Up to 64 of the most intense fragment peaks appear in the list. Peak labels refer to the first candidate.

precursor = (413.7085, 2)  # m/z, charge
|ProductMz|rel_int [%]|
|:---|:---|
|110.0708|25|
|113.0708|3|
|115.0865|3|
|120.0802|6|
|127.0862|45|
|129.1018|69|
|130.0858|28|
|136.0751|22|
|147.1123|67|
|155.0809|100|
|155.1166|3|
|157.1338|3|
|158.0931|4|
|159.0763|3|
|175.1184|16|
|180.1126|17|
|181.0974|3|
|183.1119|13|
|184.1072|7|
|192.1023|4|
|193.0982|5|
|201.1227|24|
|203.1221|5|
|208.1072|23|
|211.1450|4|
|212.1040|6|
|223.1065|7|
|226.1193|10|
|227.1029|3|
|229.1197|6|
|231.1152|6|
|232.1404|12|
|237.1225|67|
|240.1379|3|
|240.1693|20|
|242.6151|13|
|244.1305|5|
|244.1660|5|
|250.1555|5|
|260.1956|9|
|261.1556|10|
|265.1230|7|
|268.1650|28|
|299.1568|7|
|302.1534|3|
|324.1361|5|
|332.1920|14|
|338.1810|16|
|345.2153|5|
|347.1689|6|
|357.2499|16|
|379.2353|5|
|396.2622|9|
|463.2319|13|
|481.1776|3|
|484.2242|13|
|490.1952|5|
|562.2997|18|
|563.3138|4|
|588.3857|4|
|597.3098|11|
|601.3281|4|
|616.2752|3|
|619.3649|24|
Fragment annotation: 147.1123 = y1 +K; 261.1556 = y2 +N; 332.1920 = y3 +A; 463.2319 = y4 +M; 562.2997 = y5 +V; 129.1018 = y1-H2O; 130.0858 = y1-NH3; 244.1305 = y2-NH3; 237.1225 = a2; 302.1534 = int VMA; 136.0751 = imm. Y
Hits:
* TYVMANK: 0.98
Modifications: none; Intensity explained: 35%; Bonds covered: 5 of 6; Residues the ladder does not order: T1-Y2

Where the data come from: Proteins were digested with trypsin. Instrument and fragmentation method: Orbitrap Exploris 480, HCD.